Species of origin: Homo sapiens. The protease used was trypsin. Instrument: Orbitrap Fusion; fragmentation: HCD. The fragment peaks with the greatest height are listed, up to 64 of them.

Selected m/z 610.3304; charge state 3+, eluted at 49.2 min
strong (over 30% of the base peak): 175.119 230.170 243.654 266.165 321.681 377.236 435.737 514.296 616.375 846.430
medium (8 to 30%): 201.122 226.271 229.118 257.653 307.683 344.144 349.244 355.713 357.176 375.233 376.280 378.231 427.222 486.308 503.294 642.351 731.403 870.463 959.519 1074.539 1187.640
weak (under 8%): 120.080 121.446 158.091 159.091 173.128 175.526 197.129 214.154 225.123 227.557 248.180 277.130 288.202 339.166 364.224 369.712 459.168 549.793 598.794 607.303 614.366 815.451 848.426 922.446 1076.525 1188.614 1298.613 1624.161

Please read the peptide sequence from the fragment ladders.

Precursor m/z 610.3304, charge 3+, neutral mass 1827.969 Da.

In the y series, reading runs from the C-terminus and begins at water plus a proton (19.018):
y1 175.119: +156.101 = R
y2 288.202: +113.083 = L/I
y3 375.233: +87.031 = S
y4 503.294: +128.061 = Q
y5 616.375: +113.081 = L/I
y6 731.403: +115.028 = D
y7 846.430: +115.027 = D
y8 959.519: +113.089 = L/I
y9 1074.539: +115.020 = D
y10 1187.640: +113.101 = L/I
Gap between the last y ion and the whole peptide (MH+): 641.34 = unidentified residues

b ladder, read from the N-terminal end, beginning with a proton (1.007):
b1 377.236: +376.229 = F with the terminal +229.16
b2 514.296: +137.060 = H
b3 642.351: +128.055 = Q
b5 870.463: +228.112 = possibly D + L/I, or E + V, or M + P

Result: [+229.1629]-FHQLDIDDLQSIR, 1827.968 Da (calculated). Telling L from I takes more than these masses.

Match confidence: 99%
Annotated peaks: imm F (120.080) | y1-NH3 (158.091) | internal SI-CO (173.128) | y1 (175.119) | internal SI (201.122) | internal LD (229.118) | cleaved tag (230.170) | b2^2 (257.653) | y2 (288.202) | b3^2 (321.681) | internal DID (344.144) | a1 (349.244) | internal QLD (357.176) | b4-NH3^2 (369.712) | y3 (375.233) | b1 (377.236) | b5-NH3^2 (427.222) | b5^2 (435.737) | internal DIDD (459.168) | a2 (486.308) | y4 (503.294) | b2 (514.296) | b7^2 (549.793) | b8-NH3^2 (598.794) | b8^2 (607.303) | a3 (614.366) | y5 (616.375) | b3 (642.351) | y6 (731.403) | y7 (846.430) | b5 (870.463) | y8 (959.519) | y9 (1074.539) | y10 (1187.640)